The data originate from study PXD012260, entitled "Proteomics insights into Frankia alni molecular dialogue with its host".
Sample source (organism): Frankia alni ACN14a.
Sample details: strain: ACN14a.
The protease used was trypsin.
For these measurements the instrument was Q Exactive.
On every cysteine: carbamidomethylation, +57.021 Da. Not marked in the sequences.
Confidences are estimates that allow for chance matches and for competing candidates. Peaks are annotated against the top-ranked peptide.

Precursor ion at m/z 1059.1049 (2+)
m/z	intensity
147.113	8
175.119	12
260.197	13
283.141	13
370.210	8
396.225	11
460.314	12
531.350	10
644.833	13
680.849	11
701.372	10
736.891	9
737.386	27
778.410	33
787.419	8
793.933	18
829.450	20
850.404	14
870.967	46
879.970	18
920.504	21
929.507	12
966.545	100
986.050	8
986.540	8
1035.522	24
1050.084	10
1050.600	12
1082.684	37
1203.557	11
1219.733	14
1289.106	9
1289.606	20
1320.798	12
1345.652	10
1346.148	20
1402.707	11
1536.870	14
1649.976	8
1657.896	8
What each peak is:
- 147.113: y1 +K
- 260.197: y2 +L
- 460.314: y4 +TV
- 531.350: y5 +A
- 1082.684: y10
- 1219.733: y11 +H
- 1320.798: y12 +T
- 1536.870: y14 +SE
- 966.545: y19++
- 1035.522: b11
- 680.849: b14++ +PVE
- 737.386: b15++ +L
- 793.933: b16++ +L
- 1657.896: b17 +A
- 829.450: b17++
- 879.970: b18++ +T
- 929.507: b19++ +V
- 986.050: b20++ +L
- 870.967: b18-H2O++
- 920.504: b19-H2O++
- 1050.600: prec-NH3++
- 283.141: internal PGGA
- 396.225: internal PGGAL
Candidates, best first: {"GKPGGALSETHPVELLATVLK": "99%"}
Modified residues: none
Intensity explained: 68%
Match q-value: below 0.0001
Taxon: Frankia alni
Neutral mass: 2116.195 Da
Residues whose order the peaks leave open: G1-K2, P3-L7, S8-E9, P12-E14